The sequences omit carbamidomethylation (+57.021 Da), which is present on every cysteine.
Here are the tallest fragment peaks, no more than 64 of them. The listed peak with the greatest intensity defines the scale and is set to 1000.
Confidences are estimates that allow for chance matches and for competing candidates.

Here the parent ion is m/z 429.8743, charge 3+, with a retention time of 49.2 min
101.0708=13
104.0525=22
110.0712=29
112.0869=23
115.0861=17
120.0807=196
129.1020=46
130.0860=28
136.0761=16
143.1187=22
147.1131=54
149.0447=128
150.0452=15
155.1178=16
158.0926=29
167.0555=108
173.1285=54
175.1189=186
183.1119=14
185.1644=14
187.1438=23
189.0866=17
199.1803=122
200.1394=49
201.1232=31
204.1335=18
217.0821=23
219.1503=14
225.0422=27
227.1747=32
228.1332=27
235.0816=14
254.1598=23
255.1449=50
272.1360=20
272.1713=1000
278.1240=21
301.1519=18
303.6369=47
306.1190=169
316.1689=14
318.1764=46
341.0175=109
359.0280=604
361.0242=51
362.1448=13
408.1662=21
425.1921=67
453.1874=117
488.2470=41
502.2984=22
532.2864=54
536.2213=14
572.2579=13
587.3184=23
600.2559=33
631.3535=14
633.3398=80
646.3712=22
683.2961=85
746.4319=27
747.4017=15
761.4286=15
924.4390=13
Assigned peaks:
y1 +R 175.12
y2 +P 272.17
y4 +TD 488.25
y5 +V 587.32
b3 +AN[Ammonia-loss]H 306.12
b4 +F 453.19
b5 +F 600.26
y1-NH3 158.09
y2-H2O 254.16
y2-NH3 255.14
b6-H2O 683.30
a3 278.12
a4 425.19
a5 572.26
internal TV-CO 173.13
internal TV-H2O 183.11
internal TD-CO 189.09
internal TV 201.12
internal TD 217.08
internal N[Ammonia-loss]H 235.08
immonium H 110.07
immonium R-NH3 112.09
immonium F 120.08
Candidate sequences:
  AN[Ammonia-loss]HFFTVTDPR 0.70
Observed mass: 1286.601 Da

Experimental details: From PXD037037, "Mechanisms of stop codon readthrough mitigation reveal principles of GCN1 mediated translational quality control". Species listed for the study: Caenorhabditis elegans and Homo sapiens. The protein sample was treated with trypsin for digestion. Measured on Q Exactive HF (HCD).